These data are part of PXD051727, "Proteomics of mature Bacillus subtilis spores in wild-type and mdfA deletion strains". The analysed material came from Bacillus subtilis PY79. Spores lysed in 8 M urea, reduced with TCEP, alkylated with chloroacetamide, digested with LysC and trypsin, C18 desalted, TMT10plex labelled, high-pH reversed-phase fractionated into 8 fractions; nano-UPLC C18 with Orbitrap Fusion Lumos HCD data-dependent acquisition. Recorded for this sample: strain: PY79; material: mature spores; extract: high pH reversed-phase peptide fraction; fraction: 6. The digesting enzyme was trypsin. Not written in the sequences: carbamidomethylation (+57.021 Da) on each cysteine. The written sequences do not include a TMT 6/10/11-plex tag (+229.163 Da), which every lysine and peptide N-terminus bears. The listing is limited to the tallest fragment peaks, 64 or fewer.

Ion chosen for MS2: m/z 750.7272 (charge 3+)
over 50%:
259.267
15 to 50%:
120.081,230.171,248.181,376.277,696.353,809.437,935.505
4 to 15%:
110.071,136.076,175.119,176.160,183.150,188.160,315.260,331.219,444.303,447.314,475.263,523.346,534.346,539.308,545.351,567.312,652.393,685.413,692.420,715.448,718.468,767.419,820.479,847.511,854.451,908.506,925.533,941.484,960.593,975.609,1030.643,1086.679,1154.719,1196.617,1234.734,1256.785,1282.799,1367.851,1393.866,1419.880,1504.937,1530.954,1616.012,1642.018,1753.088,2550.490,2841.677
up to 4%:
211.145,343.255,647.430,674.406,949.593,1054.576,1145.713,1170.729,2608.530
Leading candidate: TITFQDFNLSSDLM[Dioxidation]K
Confidence in the match: 90%
Close rivals: n/a
PTMs: dioxidation on M14
Elemental formula: C94[13C]8H162N20[15N]2O32S
Calculated mass: 2249.1655 Da
Mass error: -2.6 ppm
Matched intensity: 33%
Cleavages seen: 13 of 14
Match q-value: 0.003
Source protein: DEAD-box ATP-dependent RNA helicase CshA (cshA, P96614)
Residues: 2-16
Taxon: Bacillus subtilis
Neutral mass: 2249.160 Da
Matched peaks: tag ion 230.171 | y1 376.277 | imm(F) 120.081 | b6 935.505 | b3 545.351 | y2 539.308 | y6 941.484 | y5 854.451 | b4 692.420 | y3 652.393 | b5 820.479 | b2 444.303 | b8 1196.617 | y4 767.419 | b1 331.219 | b4-H2O 674.406 | y7 1054.576